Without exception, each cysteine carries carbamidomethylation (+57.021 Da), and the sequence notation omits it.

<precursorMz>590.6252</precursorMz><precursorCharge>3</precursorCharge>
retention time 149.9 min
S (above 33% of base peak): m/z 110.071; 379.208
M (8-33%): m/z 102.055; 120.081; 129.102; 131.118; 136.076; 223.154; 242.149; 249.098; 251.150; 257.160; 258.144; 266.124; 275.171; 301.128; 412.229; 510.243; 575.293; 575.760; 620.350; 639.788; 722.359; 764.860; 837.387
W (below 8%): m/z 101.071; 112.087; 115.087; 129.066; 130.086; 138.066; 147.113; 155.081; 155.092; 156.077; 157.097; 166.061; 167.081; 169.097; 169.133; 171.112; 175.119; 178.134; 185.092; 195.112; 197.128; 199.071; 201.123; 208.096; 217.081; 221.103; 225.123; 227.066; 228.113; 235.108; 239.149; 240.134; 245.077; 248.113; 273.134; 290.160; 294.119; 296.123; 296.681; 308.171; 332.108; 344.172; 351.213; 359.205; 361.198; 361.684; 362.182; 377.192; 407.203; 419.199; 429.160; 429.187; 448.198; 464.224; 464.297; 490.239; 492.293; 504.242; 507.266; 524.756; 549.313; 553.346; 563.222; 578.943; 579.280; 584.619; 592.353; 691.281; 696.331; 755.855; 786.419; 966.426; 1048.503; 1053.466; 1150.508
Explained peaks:
Imm-Q 101.07
Imm-E 102.06
Imm-H 110.07
Imm-F 120.08
GA internal 129.07
y1-H2O 129.10
y1-NH3 130.09
Imm-Y 136.08
y1 147.11
PS-CO internal 157.10
PS-H2O internal 167.08
AP internal 169.10
LG internal 171.11
PS internal 185.09
SE-H2O internal 199.07
SE internal 217.08
HL-CO internal 223.15
b2-NH3 225.12
EN(+0.98)-H2O internal 227.07
b2 242.15
EN(+0.98) internal 245.08
HL internal 251.15
y2-H2O 257.16
y2-NH3 258.14
QH internal 266.12
YH-CO internal 273.13
y2 275.17
YH internal 301.13
HLG internal 308.17
SEN(+0.98) internal 332.11
a3 351.21
b7++ 359.21
b3-H2O 361.20
y5++ 361.68
b3-NH3 362.18
b3 379.21
y3 412.23
y6++ 419.20
PSEN(+0.98) internal 429.16
YHQ internal 429.19
FYH internal 448.20
a4 464.30
b4 492.29
y13+++ 510.24
b10++ 524.76
b5 549.31
N(+0.98)FYH internal 563.22
y4 575.29
y9++ 575.76
prec-H2O+++ 584.62
a6 592.35
b6 620.35
y11++ 639.79
y12++ 696.33
y5 722.36
y13-H2O++ 755.86
y13++ 764.86
b8-H2O 786.42
y6 837.39
y7 966.43
b10 1048.50
y8 1053.47
y9 1150.51
Potential peptides:
* LQHLGAPSEN(+0.98)FYHQK 0.99
Chemical formula: C80H116N22O24
Theoretical neutral mass: 1768.8533 Da
Intensity explained: 81%
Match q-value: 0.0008
Organism: Brugia malayi
Observed mass: 1768.854 Da
Residues whose order the peaks leave open: L1-Q2

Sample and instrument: The specimen is from Brugia malayi. Conditions of this sample: material: whole worms; time: adult male; treatment: PNGase F deglycosylation in 18O water; extract: total tryptic peptides (no enrichment). The protein sample was treated with trypsin for digestion. The mass spectrometer used for acquisition was Q Exactive.